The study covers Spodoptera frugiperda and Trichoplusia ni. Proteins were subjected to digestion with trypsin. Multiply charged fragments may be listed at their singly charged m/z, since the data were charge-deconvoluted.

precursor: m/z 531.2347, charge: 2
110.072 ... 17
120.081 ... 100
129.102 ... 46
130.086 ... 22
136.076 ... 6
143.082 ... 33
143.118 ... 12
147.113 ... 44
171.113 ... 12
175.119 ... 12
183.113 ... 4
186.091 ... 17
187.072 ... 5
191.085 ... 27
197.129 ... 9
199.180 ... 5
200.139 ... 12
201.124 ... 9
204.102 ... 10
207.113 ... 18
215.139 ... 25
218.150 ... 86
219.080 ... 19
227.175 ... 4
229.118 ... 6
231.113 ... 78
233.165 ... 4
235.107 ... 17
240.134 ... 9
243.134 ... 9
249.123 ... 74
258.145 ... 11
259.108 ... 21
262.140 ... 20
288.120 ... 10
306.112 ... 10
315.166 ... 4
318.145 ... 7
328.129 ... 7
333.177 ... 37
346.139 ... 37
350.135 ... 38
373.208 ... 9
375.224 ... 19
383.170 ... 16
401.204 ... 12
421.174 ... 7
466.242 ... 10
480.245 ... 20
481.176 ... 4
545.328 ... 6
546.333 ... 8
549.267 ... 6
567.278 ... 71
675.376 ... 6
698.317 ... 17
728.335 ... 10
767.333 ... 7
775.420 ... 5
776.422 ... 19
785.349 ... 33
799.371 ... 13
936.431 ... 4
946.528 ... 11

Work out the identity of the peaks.
imm(F) 120.08; y2 218.15; a2 249.12; y5 567.28; y1-H2O 129.10; y1 147.11; internal SFD 350.14; b3-H2O 346.14; y3 333.18; y7 785.35; internal SM-CO 191.09; y1-NH3 130.09; b2-H2O 259.11; y4 480.25; internal SM 219.08; internal FS-CO 207.11; internal FS 235.11; y6 698.32; y2-H2O 200.14; internal SMS 306.11; y2-NH3 201.12; y7-H2O 767.33; internal SFDA 421.17; y5-H2O 549.27; internal DA 187.07; y3-H2O 315.17; internal MSFD 481.18

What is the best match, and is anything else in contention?
#1 EFSMSFDAK (high)

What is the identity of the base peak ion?
m/z 120.081 represents imm(F), namely the immonium ion of phenylalanine.

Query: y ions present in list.
y1, y2, y3, y4, y5, y6 and y7.

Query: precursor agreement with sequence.
The theoretical m/z is 531.2341, which gives an error of +1.2 ppm.